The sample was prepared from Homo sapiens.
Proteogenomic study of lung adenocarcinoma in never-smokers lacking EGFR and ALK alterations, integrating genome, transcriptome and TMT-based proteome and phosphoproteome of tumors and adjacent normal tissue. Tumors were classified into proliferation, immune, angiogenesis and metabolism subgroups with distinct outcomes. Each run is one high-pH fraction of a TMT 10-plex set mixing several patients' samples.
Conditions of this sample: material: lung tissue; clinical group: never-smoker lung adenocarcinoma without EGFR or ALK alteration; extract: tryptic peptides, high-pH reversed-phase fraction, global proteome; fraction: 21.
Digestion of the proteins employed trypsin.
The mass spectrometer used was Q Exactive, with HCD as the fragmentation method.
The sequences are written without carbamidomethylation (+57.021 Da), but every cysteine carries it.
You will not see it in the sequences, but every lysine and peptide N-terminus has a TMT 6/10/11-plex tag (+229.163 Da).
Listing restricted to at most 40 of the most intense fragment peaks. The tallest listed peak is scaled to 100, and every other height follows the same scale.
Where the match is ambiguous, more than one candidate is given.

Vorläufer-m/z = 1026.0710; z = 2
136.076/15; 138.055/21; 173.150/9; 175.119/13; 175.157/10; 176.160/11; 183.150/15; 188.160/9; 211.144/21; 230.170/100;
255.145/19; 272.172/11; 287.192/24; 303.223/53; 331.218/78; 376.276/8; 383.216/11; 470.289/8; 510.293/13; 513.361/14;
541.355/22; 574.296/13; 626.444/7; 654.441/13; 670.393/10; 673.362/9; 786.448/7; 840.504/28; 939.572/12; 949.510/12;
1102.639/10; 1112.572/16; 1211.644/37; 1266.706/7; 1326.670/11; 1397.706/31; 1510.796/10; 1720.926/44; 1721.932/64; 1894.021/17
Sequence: TPLIADVYYIVGGTSPR, probability 99%
Precursor mass error: -1.3 ppm; Matched intensity: 83%; Cleavages seen: 12 of 16; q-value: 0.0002; From protein: N-acylethanolamine-hydrolyzing acid amidase (NAAA, Q02083); Taxon: Homo sapiens; Measured neutral mass: 2050.127 Da
What each peak is:
y1 175.119
y2 272.172
y6 574.296
y7 673.362
y8 786.448
y9 949.510
y10 1112.572
y11 1211.644
y12 1326.670
y13 1397.706
y14 1510.796
y16 1720.926
b1 331.218
b3 541.355
b4 654.441
b6 840.504
b7 939.572
b8 1102.639
y2-NH3 255.145
a1 303.223
a3 513.361
a4 626.444
int(PL-CO) 183.150
int(PL) 211.144
int(PLIAD) 510.293
imm. Y 136.076
tag ion 230.170
y16+i 1721.932